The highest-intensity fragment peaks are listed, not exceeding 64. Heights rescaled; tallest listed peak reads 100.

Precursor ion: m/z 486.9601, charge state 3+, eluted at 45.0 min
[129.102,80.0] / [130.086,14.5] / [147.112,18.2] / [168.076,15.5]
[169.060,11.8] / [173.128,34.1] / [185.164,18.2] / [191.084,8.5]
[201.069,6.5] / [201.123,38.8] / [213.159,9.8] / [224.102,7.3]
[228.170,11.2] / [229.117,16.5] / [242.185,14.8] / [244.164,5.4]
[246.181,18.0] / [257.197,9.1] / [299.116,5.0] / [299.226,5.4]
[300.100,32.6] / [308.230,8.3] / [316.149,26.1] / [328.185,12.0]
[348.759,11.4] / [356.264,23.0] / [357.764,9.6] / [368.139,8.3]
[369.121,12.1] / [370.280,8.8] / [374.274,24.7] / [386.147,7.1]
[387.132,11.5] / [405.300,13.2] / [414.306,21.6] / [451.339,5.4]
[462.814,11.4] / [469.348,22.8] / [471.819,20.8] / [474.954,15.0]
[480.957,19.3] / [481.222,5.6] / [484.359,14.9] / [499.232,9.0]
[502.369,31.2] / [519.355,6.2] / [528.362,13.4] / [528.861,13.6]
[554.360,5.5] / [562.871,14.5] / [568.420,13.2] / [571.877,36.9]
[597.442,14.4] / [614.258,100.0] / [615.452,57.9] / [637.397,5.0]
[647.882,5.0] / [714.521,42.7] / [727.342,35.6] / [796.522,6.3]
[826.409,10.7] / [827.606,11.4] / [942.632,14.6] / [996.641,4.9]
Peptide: QGMSLDIVLKKVK
Reliability: high
Mods: none
Monoisotopic mass: 1457.8640 Da
Mass error: -3.8 ppm
Matched intensity: 87%
From protein: PRKCA-binding protein (PICK1, Q9NRD5)
Location: 110-122
Protein's organism: Homo sapiens
Measured neutral mass: 1457.858 Da
Order not shown by the fragments: Q1-G2
Peaks accounted for: {"129.102": "y1-18", "130.086": "y1-17", "147.112": "y1", "168.076": "b2-18", "169.060": "b2-17", "173.128": "internal SL-28", "185.164": "internal IV-28", "201.123": "internal SL", "213.159": "internal IV", "228.170": "y2-18", "229.117": "internal LD", "242.185": "internal LK", "246.181": "y2", "257.197": "internal KK", "299.116": "b3-18", "300.100": "b3-17", "308.230": "y5^2", "316.149": "internal SLD", "328.185": "internal DIV", "356.264": "y3-18", "357.764": "y6^2", "370.280": "internal LKK", "374.274": "y3", "386.147": "b4-18", "387.132": "b4-17", "414.306": "y7^2", "462.814": "y8-18^2", "469.348": "internal VLKK", "471.819": "y8^2", "480.957": "precursor-18^3", "484.359": "y4-18", "499.232": "b5-18", "502.369": "y4", "519.355": "y9-18^2", "528.362": "y9^2", "528.861": "y9^2 M+1", "562.871": "y10-18^2", "571.877": "y10^2", "614.258": "b6-18", "615.452": "y5", "637.397": "y11^2", "647.882": "b12-18^2", "714.521": "y6", "727.342": "b7-18", "826.409": "b8-18", "827.606": "y7", "942.632": "y8"}

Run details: The material is from Homo sapiens. Protease: trypsin. These are HCD spectra.